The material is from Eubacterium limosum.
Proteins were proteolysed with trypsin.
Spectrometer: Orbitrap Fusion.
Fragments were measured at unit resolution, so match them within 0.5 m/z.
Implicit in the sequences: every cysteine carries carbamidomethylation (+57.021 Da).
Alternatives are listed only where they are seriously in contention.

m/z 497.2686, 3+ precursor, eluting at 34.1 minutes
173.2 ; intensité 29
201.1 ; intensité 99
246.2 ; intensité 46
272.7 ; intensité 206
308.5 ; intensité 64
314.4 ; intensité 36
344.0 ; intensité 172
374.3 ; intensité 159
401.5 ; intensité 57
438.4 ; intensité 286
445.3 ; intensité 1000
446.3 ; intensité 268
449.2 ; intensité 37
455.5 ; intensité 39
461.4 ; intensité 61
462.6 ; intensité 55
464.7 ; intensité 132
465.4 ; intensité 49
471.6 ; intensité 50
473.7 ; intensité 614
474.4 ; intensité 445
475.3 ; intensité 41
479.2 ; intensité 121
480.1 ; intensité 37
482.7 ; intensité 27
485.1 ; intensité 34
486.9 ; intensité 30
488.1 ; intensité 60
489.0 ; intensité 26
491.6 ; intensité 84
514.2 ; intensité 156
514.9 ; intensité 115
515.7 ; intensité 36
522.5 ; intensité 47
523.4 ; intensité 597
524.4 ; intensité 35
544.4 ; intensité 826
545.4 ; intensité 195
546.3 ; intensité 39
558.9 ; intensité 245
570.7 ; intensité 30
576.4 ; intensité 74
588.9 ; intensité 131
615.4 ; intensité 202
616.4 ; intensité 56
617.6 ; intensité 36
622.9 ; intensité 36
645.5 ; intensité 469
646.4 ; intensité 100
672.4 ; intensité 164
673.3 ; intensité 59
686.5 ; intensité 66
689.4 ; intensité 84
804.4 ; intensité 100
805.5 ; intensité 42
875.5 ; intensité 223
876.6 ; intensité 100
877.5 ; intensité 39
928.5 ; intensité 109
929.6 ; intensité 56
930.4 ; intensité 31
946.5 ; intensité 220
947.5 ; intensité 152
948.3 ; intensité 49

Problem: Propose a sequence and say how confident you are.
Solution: AELFDLDAAVAQVK
Certainty: 0.99

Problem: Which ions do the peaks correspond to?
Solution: 246.2 y2, 374.3 y3, 445.3 y4, 544.4 y5, 272.7 y5^2, 615.4 y6, 686.5 y7, 344.0 y7^2, 401.5 y8^2, 588.9 y11^2, 645.5 y12^2, 201.1 b2, 461.4 b4, 576.4 b5, 689.4 b6, 804.4 b7, 875.5 b8, 438.4 b8^2, 946.5 b9, 473.7 b9^2, 523.4 b10^2, 558.9 b11^2, 622.9 b12^2, 672.4 b13^2, 928.5 b9-H2O, 464.7 b9-H2O^2, 514.2 b10-H2O^2, 173.2 a2, 491.6 precursor-H2O^3, 446.3 y4 iso1, 545.4 y5 iso1, 616.4 y6 iso1, 805.5 b7 iso1, 876.6 b8 iso1, 929.6 b9-H2O iso1, 947.5 b9 iso1

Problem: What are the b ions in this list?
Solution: b2, b4, b5, b6, b7, b8, b9, b10, b11, b12 and b13.

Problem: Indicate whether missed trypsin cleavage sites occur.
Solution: Missed cleavages: none.